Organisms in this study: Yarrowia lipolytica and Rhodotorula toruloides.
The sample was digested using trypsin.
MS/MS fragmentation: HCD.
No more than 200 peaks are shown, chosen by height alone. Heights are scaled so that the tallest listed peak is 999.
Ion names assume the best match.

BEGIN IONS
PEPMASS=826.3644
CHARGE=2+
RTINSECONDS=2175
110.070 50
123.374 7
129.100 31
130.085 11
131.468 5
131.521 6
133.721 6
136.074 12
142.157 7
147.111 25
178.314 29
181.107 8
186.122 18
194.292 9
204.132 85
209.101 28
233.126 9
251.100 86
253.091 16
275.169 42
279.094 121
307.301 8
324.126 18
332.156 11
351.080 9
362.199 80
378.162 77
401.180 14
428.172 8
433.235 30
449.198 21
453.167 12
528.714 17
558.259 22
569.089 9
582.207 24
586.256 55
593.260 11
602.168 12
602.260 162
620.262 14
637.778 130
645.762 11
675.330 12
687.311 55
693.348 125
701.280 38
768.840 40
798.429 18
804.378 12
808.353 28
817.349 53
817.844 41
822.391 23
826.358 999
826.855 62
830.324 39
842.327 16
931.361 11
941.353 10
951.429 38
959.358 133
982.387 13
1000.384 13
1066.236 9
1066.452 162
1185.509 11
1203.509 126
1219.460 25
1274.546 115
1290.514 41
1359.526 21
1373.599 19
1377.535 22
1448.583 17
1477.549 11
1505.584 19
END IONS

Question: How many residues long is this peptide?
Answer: 15 residues.

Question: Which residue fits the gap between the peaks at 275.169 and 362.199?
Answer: The step is 87.030; serine (S) has residue mass 87.032 and matches it.

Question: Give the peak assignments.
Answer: y1 = 147.111; y2 = 204.132; y3 = 275.169; y4 = 362.199; y5 = 433.235; y7 = 693.348; y8 = 822.391; y9 = 951.429; y10 = 1066.452; y11 = 1203.509; y11++ = 602.260; y12 = 1274.546; y12++ = 637.778; y13++ = 687.311; y14++ = 768.840; b2 = 279.094; b3 = 378.162; b4 = 449.198; b5 = 586.256; b6 = 701.280; b7 = 830.324; b8 = 959.358; b9++ = 528.714; b11 = 1290.514; b11++ = 645.762; b12 = 1377.535; b13 = 1448.583; b14 = 1505.584; y1-H2O = 129.100; y1-NH3 = 130.085; y2-H2O = 186.122; y7-H2O = 675.330; y8-H2O = 804.378; y11-H2O = 1185.509; y11-H2O++ = 593.260; b8-H2O = 941.353; b12-H2O = 1359.526; a2 = 251.100; a5 = 558.259; p-H2O++ = 817.349; p++ = 826.358; AH-CO internal = 181.107; AH internal = 209.101; HD internal = 253.091; AHD internal = 324.126; PYA internal = 332.156; AHDE internal = 453.167; immonium H = 110.070; immonium Y = 136.074; p-H2O++ isotope = 817.844; p++ isotope = 826.855

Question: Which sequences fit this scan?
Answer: DYVAHDEEPYASAGK (99%)